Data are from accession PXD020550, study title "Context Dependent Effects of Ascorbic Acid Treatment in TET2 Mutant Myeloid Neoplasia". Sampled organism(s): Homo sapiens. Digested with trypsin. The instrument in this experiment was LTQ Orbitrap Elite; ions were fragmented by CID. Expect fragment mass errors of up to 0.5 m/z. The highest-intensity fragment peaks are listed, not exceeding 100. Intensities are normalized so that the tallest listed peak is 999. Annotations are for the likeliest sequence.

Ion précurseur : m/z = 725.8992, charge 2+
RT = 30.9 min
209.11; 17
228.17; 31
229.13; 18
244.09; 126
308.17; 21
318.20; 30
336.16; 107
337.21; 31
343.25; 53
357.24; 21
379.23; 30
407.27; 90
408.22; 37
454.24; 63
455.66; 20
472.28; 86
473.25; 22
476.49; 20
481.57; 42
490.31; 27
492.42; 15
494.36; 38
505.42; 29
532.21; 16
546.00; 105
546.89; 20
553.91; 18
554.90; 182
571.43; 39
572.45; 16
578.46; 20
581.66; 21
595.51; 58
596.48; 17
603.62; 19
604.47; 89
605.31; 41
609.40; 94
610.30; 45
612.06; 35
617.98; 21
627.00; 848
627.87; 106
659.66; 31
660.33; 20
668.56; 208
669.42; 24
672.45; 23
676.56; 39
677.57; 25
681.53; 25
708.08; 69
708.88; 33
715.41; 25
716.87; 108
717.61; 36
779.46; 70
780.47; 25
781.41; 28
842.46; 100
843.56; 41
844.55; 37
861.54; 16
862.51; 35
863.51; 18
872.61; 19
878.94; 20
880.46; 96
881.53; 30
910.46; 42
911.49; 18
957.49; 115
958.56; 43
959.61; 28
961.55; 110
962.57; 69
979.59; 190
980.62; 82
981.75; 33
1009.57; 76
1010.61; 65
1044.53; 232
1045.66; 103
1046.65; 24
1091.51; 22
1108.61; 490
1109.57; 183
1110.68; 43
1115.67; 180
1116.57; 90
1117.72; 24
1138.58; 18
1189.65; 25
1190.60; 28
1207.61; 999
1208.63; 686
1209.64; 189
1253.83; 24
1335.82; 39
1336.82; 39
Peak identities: 244.09 = y2; 308.17 = a3; 318.20 = b3-H2O; 336.16 = b3; 343.25 = y3; 379.23 = a4; 407.27 = b4; 454.24 = y4-H2O; 472.28 = y4; 473.25 = y4 isotope; 494.36 = b5; 554.90 = b10++; 571.43 = y5; 572.45 = y5 isotope; 604.47 = b11++; 609.40 = b6; 610.30 = b6 isotope; 627.00 = y11++; 668.56 = b12++; 672.45 = y6; 716.87 = prec-H2O++; 779.46 = b7; 780.47 = b7 isotope; 842.46 = y7; 843.56 = y7 isotope; 862.51 = b8-H2O; 880.46 = b8; 881.53 = b8 isotope; 957.49 = y8; 958.56 = y8 isotope; 961.55 = b9-H2O; 979.59 = b9; 980.62 = b9 isotope; 1044.53 = y9; 1045.66 = y9 isotope; 1091.51 = b10-NH3; 1108.61 = b10; 1109.57 = b10 isotope; 1115.67 = y10; 1116.57 = y10 isotope; 1189.65 = b11-H2O; 1190.60 = b11-NH3; 1207.61 = b11; 1208.63 = b11 isotope; 1335.82 = b12; 1336.82 = b12 isotope
Assignment: VVHASDK[+42.0106]TVEVKP
Confidence in the match: secure
Monoisotopic mass: 1449.7827 Da; Mass error: +0.8 ppm; Share of listed intensity explained: 77%; Source protein: Histone acetyltransferase p300 (EP300, Q09472); Termini: one end was not made by the enzyme; Order taken from the database: none